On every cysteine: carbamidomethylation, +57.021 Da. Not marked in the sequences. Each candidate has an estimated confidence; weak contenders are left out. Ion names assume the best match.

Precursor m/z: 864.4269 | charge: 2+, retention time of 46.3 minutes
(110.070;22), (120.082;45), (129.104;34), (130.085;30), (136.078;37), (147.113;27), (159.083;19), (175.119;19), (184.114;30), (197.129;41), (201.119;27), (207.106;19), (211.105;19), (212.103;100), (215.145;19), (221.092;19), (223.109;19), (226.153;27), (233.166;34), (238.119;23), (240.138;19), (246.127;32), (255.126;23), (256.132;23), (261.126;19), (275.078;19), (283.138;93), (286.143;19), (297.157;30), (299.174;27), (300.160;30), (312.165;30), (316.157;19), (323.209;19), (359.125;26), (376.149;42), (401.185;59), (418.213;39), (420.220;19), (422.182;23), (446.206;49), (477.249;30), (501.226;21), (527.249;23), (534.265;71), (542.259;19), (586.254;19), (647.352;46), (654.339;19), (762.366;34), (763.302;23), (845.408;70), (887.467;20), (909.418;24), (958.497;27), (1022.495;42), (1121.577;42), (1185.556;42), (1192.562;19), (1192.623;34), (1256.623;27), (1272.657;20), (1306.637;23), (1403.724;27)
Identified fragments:
120.082 → F immonium
130.085 → y1-NH3
136.078 → Y immonium
147.113 → y1
233.166 → a2
275.078 → internal GGC
283.138 → internal PNA
420.220 → y3
446.206 → y8-H2O²⁺
477.249 → y4
534.265 → y5
647.352 → y6
909.418 → y8
958.497 → y9-CH4SO
1022.495 → y9
1185.556 → y10
1256.623 → y11
1306.637 → y12-CH4SO
Proposed peptide: LFPNAYLM[Oxidation]DLGGCIK
Confidence in the match: high
Chemical formula: C78H122N18O22S2
Monoisotopic mass: 1726.8423 Da
Error: -1.7 ppm
Explained intensity: 34%
Cleavages seen: 9 of 14
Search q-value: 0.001
Precursor neutral mass: 1726.839 Da
Order taken from the database: L1-N4, M8-D9, C13-I14

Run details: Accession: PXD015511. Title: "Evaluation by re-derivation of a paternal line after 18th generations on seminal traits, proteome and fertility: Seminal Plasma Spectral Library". The sample material stems from Oryctolagus cuniculus. Sample details: strain: paternal line R; material: seminal plasma; extract: 1D SDS-PAGE gel slices, in-gel trypsin digest. Proteins were subjected to digestion with trypsin. The mass spectrometer used for acquisition was TripleTOF 5600.